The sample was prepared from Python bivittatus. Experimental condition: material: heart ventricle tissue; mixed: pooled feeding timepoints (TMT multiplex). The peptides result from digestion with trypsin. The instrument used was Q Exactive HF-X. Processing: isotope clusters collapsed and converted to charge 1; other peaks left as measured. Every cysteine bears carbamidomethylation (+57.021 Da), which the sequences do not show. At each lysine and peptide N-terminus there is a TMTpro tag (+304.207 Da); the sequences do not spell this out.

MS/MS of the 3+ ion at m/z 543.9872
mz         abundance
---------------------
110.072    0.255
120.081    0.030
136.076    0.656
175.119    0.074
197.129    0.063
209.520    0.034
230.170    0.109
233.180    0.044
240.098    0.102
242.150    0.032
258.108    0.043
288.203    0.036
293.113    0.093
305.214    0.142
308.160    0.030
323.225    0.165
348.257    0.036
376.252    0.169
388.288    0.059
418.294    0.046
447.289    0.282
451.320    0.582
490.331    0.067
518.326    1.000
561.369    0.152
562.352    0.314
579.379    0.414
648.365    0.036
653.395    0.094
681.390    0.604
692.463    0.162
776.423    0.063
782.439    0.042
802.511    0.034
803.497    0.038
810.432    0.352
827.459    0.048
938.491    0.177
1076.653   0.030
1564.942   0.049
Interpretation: AAAYEQLQK, firm
Mods: only the fixed ones
Elemental formula: C61[13C]14H122N14[15N]4O21
Monoisotopic mass: 1628.9383 Da
Precursor mass error: +0.9 ppm
Taxon: Python bivittatus
Precursor neutral mass: 1628.940 Da
Residues whose order the peaks leave open: none
Peaks accounted for:
Y immonium: 136.076
internal EQ-H2O: 240.098
internal QL: 242.150
internal EQ: 258.108
internal YE: 293.113
tag ion: 305.214
a1: 348.257
b1: 376.252
b2: 447.289
y1: 451.320
a3: 490.331
b3: 518.326
y2-H2O: 561.369
y2-NH3: 562.352
y2: 579.379
a4: 653.395
b4: 681.390
y3: 692.463
a5: 782.439
y4-H2O: 802.511
y4-NH3: 803.497
b5: 810.432
b6: 938.491